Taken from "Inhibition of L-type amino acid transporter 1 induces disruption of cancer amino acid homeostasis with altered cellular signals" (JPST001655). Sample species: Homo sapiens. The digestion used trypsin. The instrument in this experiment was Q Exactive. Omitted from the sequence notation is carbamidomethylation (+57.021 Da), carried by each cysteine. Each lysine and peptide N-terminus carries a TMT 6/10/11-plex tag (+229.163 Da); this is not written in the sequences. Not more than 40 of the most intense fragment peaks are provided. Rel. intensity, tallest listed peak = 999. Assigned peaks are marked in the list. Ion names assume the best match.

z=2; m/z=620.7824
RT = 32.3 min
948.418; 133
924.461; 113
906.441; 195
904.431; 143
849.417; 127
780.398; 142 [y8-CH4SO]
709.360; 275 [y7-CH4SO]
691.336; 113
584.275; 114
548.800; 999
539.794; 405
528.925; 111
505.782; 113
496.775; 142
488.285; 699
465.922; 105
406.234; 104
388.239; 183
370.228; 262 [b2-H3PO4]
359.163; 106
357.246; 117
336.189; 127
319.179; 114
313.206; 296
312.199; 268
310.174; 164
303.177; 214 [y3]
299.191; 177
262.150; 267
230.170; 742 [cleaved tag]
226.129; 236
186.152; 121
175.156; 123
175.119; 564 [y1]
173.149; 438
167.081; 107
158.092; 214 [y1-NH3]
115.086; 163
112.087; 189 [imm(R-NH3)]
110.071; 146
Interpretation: S(ph)APPM(ox)EGAR (confidence 90%)
PTMs: phosphorylation on S1 and oxidation on M5 | Chemical formula: C45[13C]4H83N13[15N]O19PS | Monoisotopic mass: 1239.5522 Da | Intensity explained: 28% | Cleavages seen: 2 of 8 | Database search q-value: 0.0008 | From protein: Prostate tumor-overexpressed gene 1 protein (PTOV1, Q86YD1) | Taxon: Homo sapiens